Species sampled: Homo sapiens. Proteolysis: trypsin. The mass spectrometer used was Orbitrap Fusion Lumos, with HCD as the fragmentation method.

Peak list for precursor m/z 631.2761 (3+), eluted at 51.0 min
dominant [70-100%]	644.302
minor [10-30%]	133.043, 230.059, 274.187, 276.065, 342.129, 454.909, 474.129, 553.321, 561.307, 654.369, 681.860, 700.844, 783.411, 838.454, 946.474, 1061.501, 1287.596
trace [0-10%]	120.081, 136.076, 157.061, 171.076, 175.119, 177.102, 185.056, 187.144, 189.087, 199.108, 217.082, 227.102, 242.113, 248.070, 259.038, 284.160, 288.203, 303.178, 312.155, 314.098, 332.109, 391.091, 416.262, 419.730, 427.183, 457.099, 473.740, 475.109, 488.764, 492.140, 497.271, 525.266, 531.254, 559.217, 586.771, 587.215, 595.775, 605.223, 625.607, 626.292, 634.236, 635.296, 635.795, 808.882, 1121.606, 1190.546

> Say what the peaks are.
133.043 [a1], 136.076 [Imm-Y], 175.119 [y1], 189.087 [internal DT-CO], 199.108 [internal PE-CO], 217.082 [internal DT], 227.102 [internal PE], 248.070 [a2], 259.038 [b2-NH3], 276.065 [b2], 288.203 [y2], 314.098 [internal N[Deamidated]DT-H2O], 332.109 [internal N[Deamidated]DT], 342.129 [internal PED], 391.091 [b3], 416.262 [y3], 473.740 [y7++], 474.129 [b4-H2O], 475.109 [b4-NH3], 492.140 [b4], 531.254 [y8++], 553.321 [y4], 586.771 [y9-H2O++], 587.215 [b5-H2O], 595.775 [y9++], 605.223 [b5], 625.607 [precursor-NH3+++], 634.236 [internal PEDYE], 635.296 [y10-H2O++], 635.795 [y10-H2O++ 13C], 644.302 [y10++], 654.369 [y5], 700.844 [y11++], 783.411 [y6], 808.882 [y13++], 946.474 [y7], 1061.501 [y8], 1190.546 [y9], 1287.596 [y10]

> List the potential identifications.
C[Carbamidomethyl]N[Deamidated]DTIPEDYETHQLR (99%)